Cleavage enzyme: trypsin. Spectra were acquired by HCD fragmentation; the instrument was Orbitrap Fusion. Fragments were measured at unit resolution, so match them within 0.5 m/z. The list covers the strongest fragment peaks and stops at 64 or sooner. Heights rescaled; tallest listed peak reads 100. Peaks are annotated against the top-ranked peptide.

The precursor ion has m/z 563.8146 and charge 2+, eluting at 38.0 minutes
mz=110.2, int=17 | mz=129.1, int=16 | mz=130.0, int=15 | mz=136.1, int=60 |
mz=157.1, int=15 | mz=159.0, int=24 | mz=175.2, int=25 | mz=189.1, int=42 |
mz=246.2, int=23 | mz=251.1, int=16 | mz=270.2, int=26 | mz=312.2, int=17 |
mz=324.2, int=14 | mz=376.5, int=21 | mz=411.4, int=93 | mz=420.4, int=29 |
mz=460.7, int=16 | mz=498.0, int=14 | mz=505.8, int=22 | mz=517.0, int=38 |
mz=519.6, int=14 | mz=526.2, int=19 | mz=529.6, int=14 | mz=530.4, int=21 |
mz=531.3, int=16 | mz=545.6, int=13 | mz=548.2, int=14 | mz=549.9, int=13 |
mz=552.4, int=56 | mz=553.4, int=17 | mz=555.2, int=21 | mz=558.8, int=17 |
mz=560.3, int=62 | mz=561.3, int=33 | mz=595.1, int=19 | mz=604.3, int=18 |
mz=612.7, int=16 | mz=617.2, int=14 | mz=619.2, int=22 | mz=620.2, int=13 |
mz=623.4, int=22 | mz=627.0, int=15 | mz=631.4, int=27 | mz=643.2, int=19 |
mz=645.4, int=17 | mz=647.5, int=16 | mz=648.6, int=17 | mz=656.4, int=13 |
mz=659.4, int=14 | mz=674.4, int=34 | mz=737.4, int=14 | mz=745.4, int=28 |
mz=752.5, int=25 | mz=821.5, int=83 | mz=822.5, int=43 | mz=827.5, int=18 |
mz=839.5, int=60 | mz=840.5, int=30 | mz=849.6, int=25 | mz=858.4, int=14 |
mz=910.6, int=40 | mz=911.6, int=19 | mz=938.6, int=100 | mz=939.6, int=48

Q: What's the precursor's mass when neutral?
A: Evaluating 2 × (m/z − 1.00728) gives 1125.615 Da.

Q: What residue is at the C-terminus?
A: Residue: alanine (A).

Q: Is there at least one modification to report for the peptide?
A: Modifications to report: none.

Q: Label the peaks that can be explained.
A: 189.1 y2+ +VA; 674.4 y7+; 745.4 y8+ +A; 552.4 b5+; 623.4 b6+ +A; 752.5 b7+ +E; 839.5 b8+ +S; 938.6 b9+ +V; 270.2 y3-H2O+; 656.4 y7-H2O+; 821.5 b8-H2O+; 129.1 a1+; 553.4 b5+ isotope; 822.5 b8-H2O+ isotope; 840.5 b8+ isotope; 939.6 b9+ isotope

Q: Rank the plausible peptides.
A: RQPAVAESVVA, 0.99

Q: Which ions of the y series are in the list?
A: y2, y7 and y8.

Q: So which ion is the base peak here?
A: At m/z 938.6: b9+, corresponding to the first 9 residues (RQPAVAESV), charge 1+.

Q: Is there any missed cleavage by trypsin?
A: The count is 1, after R1.